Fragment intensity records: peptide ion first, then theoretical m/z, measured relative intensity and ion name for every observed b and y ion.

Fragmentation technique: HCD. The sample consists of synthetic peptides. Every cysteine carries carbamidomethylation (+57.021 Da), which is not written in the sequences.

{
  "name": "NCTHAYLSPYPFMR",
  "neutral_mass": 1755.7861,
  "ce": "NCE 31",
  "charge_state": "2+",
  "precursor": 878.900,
  "peakList": {"175.119": [14, "y1"], "275.081": [27, "b2"], "306.159": [3, "y2"], "376.129": [8, "b3"], "453.228": [1, "y3"], "513.187": [28, "b4"], "550.281": [22, "y4"], "584.225": [44, "b5"], "691.340": [19, "y11²⁺"], "713.344": [3, "y5"], "741.864": [6, "y12²⁺"], "747.288": [27, "b6"], "810.397": [56, "y6"], "821.879": [7, "y13²⁺"], "860.372": [14, "b7"], "897.429": [75, "y7"], "947.404": [7, "b8"], "1010.513": [60, "y8"], "1173.576": [100, "y9"], "1207.520": [4, "b10"], "1244.613": [92, "y10"], "1381.672": [32, "y11"], "1482.720": [11, "y12"]}
}

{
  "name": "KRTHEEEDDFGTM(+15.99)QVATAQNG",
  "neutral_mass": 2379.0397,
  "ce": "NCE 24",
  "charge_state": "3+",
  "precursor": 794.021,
  "peakList": {"190.082": [41, "y2"], "318.141": [15, "y3"], "490.226": [8, "y5"], "561.263": [6, "y6"], "570.749": [15, "b9²⁺"], "644.284": [13, "b10²⁺"], "672.794": [8, "b11²⁺"], "723.318": [8, "b12²⁺"], "796.836": [17, "b13²⁺"], "860.865": [36, "b14²⁺"], "910.399": [73, "b15²⁺"], "945.918": [80, "b16²⁺"], "996.442": [54, "b17²⁺"], "1031.960": [71, "b18²⁺"], "1095.990": [100, "b19²⁺"]}
}

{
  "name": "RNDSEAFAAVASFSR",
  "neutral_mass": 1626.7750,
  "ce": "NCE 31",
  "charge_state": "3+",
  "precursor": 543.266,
  "peakList": {"175.119": [8, "y1"], "262.151": [4, "y2"], "333.682": [3, "y6²⁺"], "337.149": [7, "b6²⁺"], "386.178": [2, "b3"], "409.219": [13, "y3"], "410.683": [22, "b7²⁺"], "446.201": [39, "b8²⁺"], "473.210": [3, "b4"], "478.253": [2, "y9²⁺"], "481.720": [17, "b9²⁺"], "496.251": [53, "y4"], "531.254": [2, "b10²⁺"], "567.289": [100, "y5"], "602.253": [13, "b5"], "666.357": [45, "y6"], "673.290": [64, "b6"], "737.394": [39, "y7"], "808.431": [17, "y8"], "820.358": [39, "b7"], "891.396": [26, "b8"], "955.500": [3, "y9"], "962.433": [42, "b9"], "1061.501": [1, "b10"]}
}

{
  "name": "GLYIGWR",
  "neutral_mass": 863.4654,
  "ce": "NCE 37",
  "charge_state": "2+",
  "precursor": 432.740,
  "peakList": {"171.113": [17, "b2"], "175.119": [47, "y1"], "334.176": [10, "b3"], "361.198": [7, "y2"], "418.220": [100, "y3"], "531.304": [74, "y4"], "694.367": [67, "y5"]}
}

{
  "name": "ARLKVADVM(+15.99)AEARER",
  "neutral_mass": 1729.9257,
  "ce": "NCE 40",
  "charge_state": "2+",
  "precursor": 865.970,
  "peakList": {"175.119": [52, "y1"], "228.146": [32, "b2"], "304.162": [14, "y2"], "341.230": [6, "b3"], "469.325": [13, "b4"], "531.300": [16, "y4"], "568.393": [5, "b5"], "639.430": [5, "b6"], "660.342": [4, "y5"], "731.379": [7, "y6"], "754.457": [100, "b7"], "778.914": [5, "b14²⁺"], "977.483": [4, "y8"]}
}

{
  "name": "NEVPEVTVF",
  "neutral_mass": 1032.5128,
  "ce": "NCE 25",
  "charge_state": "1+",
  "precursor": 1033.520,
  "peakList": {"244.093": [14, "b2"], "343.161": [27, "b3"], "440.214": [3, "b4"], "465.271": [2, "y4"], "569.257": [8, "b5"], "668.325": [21, "b6"], "691.366": [100, "y6"], "769.373": [20, "b7"], "790.435": [7, "y7"], "868.441": [15, "b8"]}
}